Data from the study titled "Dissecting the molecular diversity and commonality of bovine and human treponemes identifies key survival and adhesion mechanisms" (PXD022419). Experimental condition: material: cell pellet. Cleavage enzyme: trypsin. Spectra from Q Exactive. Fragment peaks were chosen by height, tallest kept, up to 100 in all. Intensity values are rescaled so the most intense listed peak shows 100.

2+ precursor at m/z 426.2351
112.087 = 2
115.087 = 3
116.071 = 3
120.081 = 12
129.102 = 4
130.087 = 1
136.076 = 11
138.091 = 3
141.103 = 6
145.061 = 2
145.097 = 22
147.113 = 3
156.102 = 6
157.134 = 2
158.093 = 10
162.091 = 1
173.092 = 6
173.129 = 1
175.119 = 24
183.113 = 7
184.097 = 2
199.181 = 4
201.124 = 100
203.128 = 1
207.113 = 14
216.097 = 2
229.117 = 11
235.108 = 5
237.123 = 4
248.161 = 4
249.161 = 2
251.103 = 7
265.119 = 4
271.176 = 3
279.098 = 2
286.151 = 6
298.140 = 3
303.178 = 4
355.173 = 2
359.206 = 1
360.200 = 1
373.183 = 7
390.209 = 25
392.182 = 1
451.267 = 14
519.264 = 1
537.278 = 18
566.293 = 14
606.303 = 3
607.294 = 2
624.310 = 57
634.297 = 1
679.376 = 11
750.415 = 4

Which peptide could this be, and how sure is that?
TAIDYIR
Assignment confidence: secure, 99%

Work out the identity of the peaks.
immonium R-NH3 = 112.087, immonium Y = 136.076, a2 = 145.097, y1-NH3 = 158.093, b2 = 173.092, y1 = 175.119, y2-NH3 = 271.176, internal-IDY = 392.182, y3 = 451.267, y4 = 566.293, y5 = 679.376, y6 = 750.415
Likely also present: DLSFSGAR (2+), giving b2 = 229.117, y3 = 303.178, y4 = 390.209, y5 = 537.278, y6 = 624.310